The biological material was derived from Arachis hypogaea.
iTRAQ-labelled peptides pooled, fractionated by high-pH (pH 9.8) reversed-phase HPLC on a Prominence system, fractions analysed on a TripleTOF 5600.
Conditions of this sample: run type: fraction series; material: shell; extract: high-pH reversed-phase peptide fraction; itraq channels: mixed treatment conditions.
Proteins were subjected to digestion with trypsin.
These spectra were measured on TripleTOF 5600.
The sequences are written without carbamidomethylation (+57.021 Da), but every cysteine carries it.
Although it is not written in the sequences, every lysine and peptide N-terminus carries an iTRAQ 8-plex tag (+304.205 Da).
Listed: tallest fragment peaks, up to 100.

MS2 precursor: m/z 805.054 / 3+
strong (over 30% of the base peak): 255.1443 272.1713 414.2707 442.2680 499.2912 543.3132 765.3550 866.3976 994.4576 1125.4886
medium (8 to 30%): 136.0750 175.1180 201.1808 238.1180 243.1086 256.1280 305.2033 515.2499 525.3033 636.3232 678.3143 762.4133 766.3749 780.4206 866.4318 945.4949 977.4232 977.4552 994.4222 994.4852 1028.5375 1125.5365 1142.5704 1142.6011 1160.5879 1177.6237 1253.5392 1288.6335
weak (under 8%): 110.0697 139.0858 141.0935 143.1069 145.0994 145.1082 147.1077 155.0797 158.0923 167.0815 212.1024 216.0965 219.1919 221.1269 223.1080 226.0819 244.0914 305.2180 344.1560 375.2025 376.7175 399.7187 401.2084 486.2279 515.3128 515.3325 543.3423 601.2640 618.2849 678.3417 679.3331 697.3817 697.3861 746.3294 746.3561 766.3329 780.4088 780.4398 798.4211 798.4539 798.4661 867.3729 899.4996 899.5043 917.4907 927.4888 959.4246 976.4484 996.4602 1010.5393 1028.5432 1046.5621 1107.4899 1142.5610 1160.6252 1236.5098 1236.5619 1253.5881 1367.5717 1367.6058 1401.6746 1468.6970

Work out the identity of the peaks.
175.1180 (y1+), 272.1713 (y2+), 401.2084 (y3+), 515.2499 (y4+), 678.3143 (y5+), 765.3550 (y6+), 866.3976 (y7+), 994.4576 (y8+), 1125.4886 (y9+), 1253.5392 (y10+), 1367.6058 (y11+), 442.2680 (b1+), 543.3132 (b2+), 697.3861 (b4+), 798.4539 (b5+), 399.7187 (b5++), 945.4949 (b6+), 1046.5621 (b7+), 1160.5879 (b8+), 1288.6335 (b9+), 158.0923 (y1-NH3+), 255.1443 (y2-NH3+), 976.4484 (y8-H2O+), 977.4232 (y8-NH3+), 1107.4899 (y9-H2O+), 1236.5098 (y10-NH3+), 618.2849 (y10-H2O++), 977.4552 (y17-H2O++), 525.3033 (b2-H2O+), 780.4398 (b5-H2O+), 927.4888 (b6-H2O+), 1028.5432 (b7-H2O+), 1142.6011 (b8-H2O+), 636.3232 (b9-NH3++), 1401.6746 (b10-H2O+), 414.2707 (a1+), 515.3325 (a2+), 155.0797 (internal-PG), 216.0965 (internal-TN), 226.0819 (internal-NE-H2O), 238.1180 (internal-TPG-H2O), 243.1086 (internal-NQ), 244.0914 (internal-NE), 256.1280 (internal-TPG), 344.1560 (internal-TNQ), 110.0697 (Imm-H), 136.0750 (Imm-Y)

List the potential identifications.
HTPGTFTNQMQTSYNEPR (prob. 0.99)

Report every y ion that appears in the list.
y1, y2, y3, y4, y5, y6, y7, y8, y9, y10 and y11.

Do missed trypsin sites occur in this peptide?
No missed sites.

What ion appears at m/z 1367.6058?
m/z 1367.6058 is labelled y11+, which refers to the last 11 residues (NQMQTSYNEPR), charge 1+.

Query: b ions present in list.
b1, b2, b4, b5, b6, b7, b8 and b9.